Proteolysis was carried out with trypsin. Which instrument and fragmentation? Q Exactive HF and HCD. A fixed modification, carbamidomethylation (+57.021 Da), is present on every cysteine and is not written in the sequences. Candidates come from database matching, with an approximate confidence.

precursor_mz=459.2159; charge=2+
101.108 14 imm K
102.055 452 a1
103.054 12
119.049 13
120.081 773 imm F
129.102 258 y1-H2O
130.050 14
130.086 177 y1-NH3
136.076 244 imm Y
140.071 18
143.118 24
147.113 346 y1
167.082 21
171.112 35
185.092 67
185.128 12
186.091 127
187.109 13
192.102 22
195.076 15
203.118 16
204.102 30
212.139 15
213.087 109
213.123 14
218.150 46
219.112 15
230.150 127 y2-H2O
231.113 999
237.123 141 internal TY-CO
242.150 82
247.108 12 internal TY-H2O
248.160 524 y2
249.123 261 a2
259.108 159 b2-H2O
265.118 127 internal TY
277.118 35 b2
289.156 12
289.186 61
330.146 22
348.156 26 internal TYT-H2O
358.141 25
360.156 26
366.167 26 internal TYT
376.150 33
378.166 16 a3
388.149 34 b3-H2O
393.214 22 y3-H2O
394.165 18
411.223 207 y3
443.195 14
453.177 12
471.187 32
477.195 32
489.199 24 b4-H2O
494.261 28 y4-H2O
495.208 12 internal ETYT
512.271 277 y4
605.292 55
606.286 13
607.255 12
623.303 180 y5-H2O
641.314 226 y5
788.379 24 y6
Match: EFETYTK
Conf.: secure
Mods: none; Elemental formula: C42H60N8O15; Calculated monoisotopic mass: 916.4178 Da; Mass error: -0.6 ppm; Share of listed intensity explained: 70%; Neutral mass: 916.417 Da